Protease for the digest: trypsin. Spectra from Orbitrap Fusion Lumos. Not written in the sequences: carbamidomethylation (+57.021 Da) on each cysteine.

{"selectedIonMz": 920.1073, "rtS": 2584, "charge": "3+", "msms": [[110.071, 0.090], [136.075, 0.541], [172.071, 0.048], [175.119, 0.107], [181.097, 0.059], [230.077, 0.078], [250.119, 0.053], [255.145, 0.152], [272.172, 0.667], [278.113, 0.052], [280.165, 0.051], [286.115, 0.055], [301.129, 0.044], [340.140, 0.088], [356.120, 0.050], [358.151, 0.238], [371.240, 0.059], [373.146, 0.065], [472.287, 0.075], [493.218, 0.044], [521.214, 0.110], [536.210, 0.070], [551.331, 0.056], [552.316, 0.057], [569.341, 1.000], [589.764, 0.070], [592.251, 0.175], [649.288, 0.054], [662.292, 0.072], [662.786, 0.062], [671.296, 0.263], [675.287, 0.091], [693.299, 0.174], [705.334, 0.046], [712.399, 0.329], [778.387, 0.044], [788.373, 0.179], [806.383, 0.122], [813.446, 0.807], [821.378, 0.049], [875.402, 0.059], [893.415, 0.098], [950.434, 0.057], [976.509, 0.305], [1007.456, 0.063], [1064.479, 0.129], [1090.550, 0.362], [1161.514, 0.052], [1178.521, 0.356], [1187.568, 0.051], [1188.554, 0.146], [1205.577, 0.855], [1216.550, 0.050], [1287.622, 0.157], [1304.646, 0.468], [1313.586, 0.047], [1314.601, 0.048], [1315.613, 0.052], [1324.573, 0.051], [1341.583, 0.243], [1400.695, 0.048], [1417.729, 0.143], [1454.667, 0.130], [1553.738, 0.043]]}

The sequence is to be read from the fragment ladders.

The precursor ion at m/z 920.1073 carries charge 3+, so its neutral mass is 2757.300 Da.

y series (read from the C-terminus; start 19.018, water plus a proton):
y1 175.119: +156.101 = R
y2 272.172: +97.053 = P
y3 371.240: +99.068 = V
y4 472.287: +101.047 = T
y5 569.341: +97.054 = P
y6 712.399: +143.058 = E(+14.02)
y7 813.446: +101.047 = T
y8 976.509: +163.063 = Y
y9 1090.550: +114.041 = N
y10 1205.577: +115.027 = D
y11 1304.646: +99.069 = V
y12 1417.729: +113.083 = L/I
From the last y ion up to MH+: 1340.58 = residues left unassigned

b ions, from the N-terminus, starting at a proton (1.007):
b(n) 358.151: +357.144 = residues left unassigned
b(n) 521.214: +163.063 = Y
b(n) 592.251: +71.037 = A
b(n) 693.299: +101.048 = T
b(n) 806.383: +113.084 = L/I
b(n) 893.415: +87.032 = S
b(n) 950.434: +57.019 = G
b(n) 1007.456: +57.022 = G
b(n) 1064.479: +57.023 = G
b(n) 1178.521: +114.042 = N
b(n) 1341.583: +163.062 = Y
b(n) 1454.667: +113.084 = L/I
b(n) 1553.738: +99.071 = V

These singly charged ions give only part of the sequence: [gap 357.144]YATLSGGGNYLVDNYTE[+14.0157]PTVPR. Read L as L or I.

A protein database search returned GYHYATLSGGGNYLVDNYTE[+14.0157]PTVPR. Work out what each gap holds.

The gap of 357.144 is GYH, calculated 357.144.
Its calculated mass is 2757.303 Da, and the precursor gives 2757.300.

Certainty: high
What each peak is:
m/z 569.341: y5
m/z 1205.577: y10
m/z 813.446: y7
m/z 272.172: y2
m/z 136.075: imm Y
m/z 1304.646: y11
m/z 1090.550: y9
m/z 1178.521: b12
m/z 712.399: y6
m/z 976.509: y8
m/z 671.296: b13++
m/z 1341.583: b13
m/z 358.151: b3
m/z 788.373: b7-H2O
m/z 592.251: b5
m/z 693.299: b6
m/z 1287.622: y11-NH3
m/z 255.145: y2-NH3
m/z 1188.554: y10-NH3
m/z 1417.729: y12
m/z 1454.667: b14
m/z 1064.479: b11
m/z 806.383: b7
m/z 521.214: b4
m/z 175.119: y1
m/z 893.415: b8
m/z 675.287: b6-H2O
m/z 110.071: imm H
m/z 340.140: b3-H2O
m/z 230.077: internal DN
m/z 472.287: y4
m/z 662.292: b13-H2O++
m/z 589.764: b12++
m/z 1007.456: b10
m/z 662.786: b13-NH3++
m/z 371.240: y3
m/z 875.402: b8-H2O
m/z 950.434: b9
m/z 552.316: y5-NH3
m/z 551.331: y5-H2O
m/z 286.115: internal GGGN
m/z 250.119: internal NY-CO
m/z 278.113: internal NY
m/z 1187.568: y10-H2O
m/z 172.071: internal GN
m/z 1400.695: y12-NH3
m/z 1313.586: a13
m/z 493.218: a4
m/z 301.129: internal YH
m/z 778.387: a7
m/z 1553.738: b15